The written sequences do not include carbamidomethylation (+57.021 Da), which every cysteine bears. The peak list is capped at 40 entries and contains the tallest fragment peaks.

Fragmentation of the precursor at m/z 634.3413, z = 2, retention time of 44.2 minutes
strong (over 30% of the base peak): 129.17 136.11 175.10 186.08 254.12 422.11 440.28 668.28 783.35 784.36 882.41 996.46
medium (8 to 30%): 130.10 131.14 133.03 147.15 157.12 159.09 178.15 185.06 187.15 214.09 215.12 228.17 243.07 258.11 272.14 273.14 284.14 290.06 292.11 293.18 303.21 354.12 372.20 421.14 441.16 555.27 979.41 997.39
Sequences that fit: {"GTINVDIDHKR": "99%"}
Modified residues: none; Matched intensity: 55%; Bond coverage: 9 of 10; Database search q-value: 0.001; Protein match: Protein YgiW (ygiW, P0ADU6); Protein's organism: Escherichia coli; Cleavage: one end was not made by the enzyme; Residues the ladder does not order: G1-T2
Matched peaks: y1-H2O = 157.12, b2 = 159.09, y1 = 175.10, b3-H2O = 254.12, b3 = 272.14, y2 = 303.21, y3 = 440.28, y3 iso1 = 441.16, y4 = 555.27, y5 = 668.28, y6 = 783.35, y6 iso1 = 784.36, y7 = 882.41, y8-NH3 = 979.41, y8 = 996.46, y8 iso1 = 997.39

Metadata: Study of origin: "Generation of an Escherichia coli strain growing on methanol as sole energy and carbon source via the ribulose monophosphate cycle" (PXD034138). Taxon: Escherichia coli. The study compares the proteome of an ancestral methanol-dependent Escherichia coli strain (BW25113 ΔfrmA ΔtpiA expressing mdh, hps and phi) grown on methanol plus pyruvate with that of an evolved synthetic methylotroph grown on methanol alone. Five biological replicate cultures per strain were harvested at mid-exponential phase and analysed by label-free proteomics. Experimental condition: material: cells. Digestion was done with trypsin. Data acquired on Orbitrap Fusion Lumos. MS2 resolution: low (0.5 m/z tolerance).